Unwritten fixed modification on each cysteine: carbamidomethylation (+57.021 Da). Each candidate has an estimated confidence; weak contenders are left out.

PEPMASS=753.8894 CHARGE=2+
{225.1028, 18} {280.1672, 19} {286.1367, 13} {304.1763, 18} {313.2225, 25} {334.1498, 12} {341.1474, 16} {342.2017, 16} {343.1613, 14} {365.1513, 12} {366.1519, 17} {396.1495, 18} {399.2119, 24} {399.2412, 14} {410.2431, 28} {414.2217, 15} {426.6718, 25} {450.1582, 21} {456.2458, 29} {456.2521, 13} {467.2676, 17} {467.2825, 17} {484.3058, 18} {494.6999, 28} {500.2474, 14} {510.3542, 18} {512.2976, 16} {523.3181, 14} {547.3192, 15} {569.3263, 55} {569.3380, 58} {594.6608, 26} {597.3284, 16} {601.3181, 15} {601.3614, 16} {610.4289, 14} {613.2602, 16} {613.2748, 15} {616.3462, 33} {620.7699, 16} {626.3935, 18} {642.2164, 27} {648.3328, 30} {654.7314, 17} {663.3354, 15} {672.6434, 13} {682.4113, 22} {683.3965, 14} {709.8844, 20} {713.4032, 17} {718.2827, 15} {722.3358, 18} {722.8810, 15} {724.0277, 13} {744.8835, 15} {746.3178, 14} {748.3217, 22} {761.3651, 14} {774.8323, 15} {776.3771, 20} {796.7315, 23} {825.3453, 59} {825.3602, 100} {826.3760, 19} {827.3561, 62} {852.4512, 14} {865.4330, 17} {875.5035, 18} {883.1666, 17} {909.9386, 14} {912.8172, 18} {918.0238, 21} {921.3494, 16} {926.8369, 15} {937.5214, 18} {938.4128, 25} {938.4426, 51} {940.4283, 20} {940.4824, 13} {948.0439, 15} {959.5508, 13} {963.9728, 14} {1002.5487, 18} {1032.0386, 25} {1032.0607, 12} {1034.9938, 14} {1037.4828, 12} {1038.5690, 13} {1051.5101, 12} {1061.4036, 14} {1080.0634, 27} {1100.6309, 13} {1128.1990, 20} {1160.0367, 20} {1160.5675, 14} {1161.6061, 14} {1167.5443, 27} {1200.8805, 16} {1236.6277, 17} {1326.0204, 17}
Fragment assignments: 613.2748 y(5) | 825.3602 y(7) | 938.4426 y(8) | 1051.5101 y(9) | 456.2458 b(5) | 569.3263 b(6) | 682.4113 b(7) | 744.8835 p-H2O++
Likeliest peptide: GIIGDILPDGAYM(ox)R (prob. 0.90)
PTMs: oxidation on M13
Chemical formula: C66H107N17O21S
Precursor mass error: +6.3 ppm
Intensity explained: 15%
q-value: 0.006
From protein: Elongation factor 2 (NEF87_001175, A0ABY6HN09)
Taxon: Candidatus Lokiarchaeum
Residues whose order the peaks leave open: G1-D5, P8-D9, G10-R14

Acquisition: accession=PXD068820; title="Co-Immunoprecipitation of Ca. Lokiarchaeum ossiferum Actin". Sample from Candidatus Lokiarchaeum ossiferum. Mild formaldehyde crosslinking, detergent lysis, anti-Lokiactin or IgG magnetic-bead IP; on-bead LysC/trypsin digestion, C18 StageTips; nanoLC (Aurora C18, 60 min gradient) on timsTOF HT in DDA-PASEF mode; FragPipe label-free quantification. Experimental condition: material: formaldehyde-crosslinked cell lysate; treatment: anti-Lokiactin antibody pull-down; extract: immunoprecipitation, on-bead digest. Enzyme used for proteolysis: trypsin. Mass spectrometer: timsTOF HT.